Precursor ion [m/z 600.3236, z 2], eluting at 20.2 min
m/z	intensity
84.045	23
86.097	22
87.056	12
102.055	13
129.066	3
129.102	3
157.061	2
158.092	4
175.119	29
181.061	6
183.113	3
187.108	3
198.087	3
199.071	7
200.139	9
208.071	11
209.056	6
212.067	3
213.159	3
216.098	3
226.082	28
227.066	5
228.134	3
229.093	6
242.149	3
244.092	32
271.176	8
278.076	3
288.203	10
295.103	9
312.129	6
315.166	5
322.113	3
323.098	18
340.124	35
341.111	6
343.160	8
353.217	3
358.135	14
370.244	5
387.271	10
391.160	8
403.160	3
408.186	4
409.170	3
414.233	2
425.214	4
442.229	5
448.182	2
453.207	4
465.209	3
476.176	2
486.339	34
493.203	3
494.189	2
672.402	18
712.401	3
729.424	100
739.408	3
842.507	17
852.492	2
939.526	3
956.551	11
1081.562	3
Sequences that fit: {"ENNLGADVVLR": "firm, 99%"}
Formula: C50H86N16O18
Error: +1.7 ppm
Explained intensity: 77%
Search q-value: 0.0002
Neutral mass: 1198.633 Da
Residues whose order the peaks leave open: E1-N2, A6-D7
Marked peaks: y7 = 729.424, b3-18 = 340.124, y4 = 486.339, b2 = 244.092, y1 = 175.119, b2-18 = 226.082, imm E-18 = 84.045, imm L/I = 86.097, y6 = 672.402, y8 = 842.507, b3 = 358.135, a1 = 102.055, imm N = 87.056, y9 = 956.551, y3 = 387.271, y2 = 288.203, int NL-28 = 200.139, int GADV = 343.160, y2-17 = 271.176, b3-17 = 341.111, int NN = 229.093, y3-17 = 370.244, b2-17 = 227.066, y1-17 = 158.092, b4-18 = 453.207, int NL = 228.134, a2 = 216.098, y9-17 = 939.526, int GA = 129.066, int LGA = 242.149, y7-17 = 712.401, int VL = 213.159

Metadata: Digest: trypsin. The fragmentation method was HCD.